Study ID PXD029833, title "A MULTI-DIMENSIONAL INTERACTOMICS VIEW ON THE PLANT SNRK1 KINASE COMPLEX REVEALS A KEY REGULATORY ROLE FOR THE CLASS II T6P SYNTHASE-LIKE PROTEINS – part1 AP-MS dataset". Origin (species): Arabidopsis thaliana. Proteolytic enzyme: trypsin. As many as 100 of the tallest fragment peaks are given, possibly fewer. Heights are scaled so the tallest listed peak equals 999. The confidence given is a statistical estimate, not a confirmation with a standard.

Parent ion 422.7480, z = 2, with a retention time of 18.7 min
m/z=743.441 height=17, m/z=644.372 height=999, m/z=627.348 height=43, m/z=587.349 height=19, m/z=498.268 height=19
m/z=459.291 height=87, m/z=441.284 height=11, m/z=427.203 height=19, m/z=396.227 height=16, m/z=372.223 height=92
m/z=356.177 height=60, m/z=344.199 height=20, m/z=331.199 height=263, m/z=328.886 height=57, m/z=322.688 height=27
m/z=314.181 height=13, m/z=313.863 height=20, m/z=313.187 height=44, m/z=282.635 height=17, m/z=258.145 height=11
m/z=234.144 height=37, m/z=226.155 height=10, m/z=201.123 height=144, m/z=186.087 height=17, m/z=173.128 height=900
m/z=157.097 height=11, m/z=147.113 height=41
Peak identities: 147.113 -> y(1), 234.144 -> y(2), 331.199 -> y(3), 459.291 -> y(4), 587.349 -> y(5), 644.372 -> y(6), 322.688 -> y(6)++, 743.441 -> y(7), 372.223 -> y(7)++, 201.123 -> b(2), 258.145 -> b(3), 313.187 -> y(3)-H2O, 441.284 -> y(4)-H2O, 627.348 -> y(6)-NH3, 173.128 -> a(2), 157.097 -> internal VG, 186.087 -> internal GQ, 226.155 -> internal KP, 314.181 -> internal GQK
Rank 1: TVGQKPSK, very strong
Chemical formula: C36H65N11O12; Theoretical neutral mass: 843.4814 Da; Matched intensity: 92%; Bond coverage: 7 of 7; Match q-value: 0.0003; Measured neutral mass: 843.481 Da; Specificity: one end was not made by the enzyme; Order taken from the database: none